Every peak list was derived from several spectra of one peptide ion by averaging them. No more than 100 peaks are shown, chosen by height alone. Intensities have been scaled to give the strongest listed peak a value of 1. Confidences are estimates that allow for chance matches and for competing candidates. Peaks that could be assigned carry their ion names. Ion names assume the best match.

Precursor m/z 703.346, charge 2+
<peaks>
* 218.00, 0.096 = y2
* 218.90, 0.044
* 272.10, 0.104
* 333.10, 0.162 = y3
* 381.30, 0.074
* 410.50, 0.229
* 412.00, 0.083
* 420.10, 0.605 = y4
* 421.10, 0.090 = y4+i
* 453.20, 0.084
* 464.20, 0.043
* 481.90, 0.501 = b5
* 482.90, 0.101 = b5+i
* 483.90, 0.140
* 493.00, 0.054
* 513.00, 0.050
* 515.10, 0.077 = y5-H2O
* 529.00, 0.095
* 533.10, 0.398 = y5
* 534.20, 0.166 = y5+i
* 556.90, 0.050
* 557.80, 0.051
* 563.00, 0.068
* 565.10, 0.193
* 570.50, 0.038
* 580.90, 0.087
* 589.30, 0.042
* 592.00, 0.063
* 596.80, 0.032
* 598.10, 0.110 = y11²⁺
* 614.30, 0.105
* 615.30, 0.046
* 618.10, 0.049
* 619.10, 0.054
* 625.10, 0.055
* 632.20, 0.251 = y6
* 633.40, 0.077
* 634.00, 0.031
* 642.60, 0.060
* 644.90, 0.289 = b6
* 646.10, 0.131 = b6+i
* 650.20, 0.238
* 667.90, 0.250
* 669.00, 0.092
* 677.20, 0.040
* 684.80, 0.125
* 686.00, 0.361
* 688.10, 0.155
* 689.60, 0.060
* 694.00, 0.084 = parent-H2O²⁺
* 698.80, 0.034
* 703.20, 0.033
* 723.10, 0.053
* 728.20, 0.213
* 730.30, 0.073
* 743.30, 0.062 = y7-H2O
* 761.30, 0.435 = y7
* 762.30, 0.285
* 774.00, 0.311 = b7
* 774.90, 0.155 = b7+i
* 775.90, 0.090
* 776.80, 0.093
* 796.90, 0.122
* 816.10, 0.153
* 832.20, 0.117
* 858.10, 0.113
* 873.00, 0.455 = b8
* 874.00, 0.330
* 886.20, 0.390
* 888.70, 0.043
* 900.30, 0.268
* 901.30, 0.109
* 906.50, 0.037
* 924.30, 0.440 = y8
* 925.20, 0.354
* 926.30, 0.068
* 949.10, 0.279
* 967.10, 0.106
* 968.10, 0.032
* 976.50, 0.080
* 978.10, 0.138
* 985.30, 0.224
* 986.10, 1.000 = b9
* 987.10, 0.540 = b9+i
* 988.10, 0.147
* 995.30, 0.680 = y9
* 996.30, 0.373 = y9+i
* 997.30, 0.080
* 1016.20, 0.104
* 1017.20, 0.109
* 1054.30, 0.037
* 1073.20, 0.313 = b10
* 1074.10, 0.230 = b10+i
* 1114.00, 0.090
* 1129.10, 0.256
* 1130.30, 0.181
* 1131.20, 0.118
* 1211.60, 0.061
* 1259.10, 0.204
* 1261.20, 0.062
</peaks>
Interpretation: Q[-17.0265]VAEAYEVLSDAK
P(correct): 99%
Molecular formula: C62H96N14O23; Cleavages seen: 9 of 12; From protein: DnaJ homolog subfamily B member 6 (Dnajb6, Q6AYU3); Position in protein: 48-60; Species: Rattus norvegicus

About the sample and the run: The material is from Rattus norvegicus. The technique used to fragment the peptides was CID. Fragment tolerance: 0.5 m/z.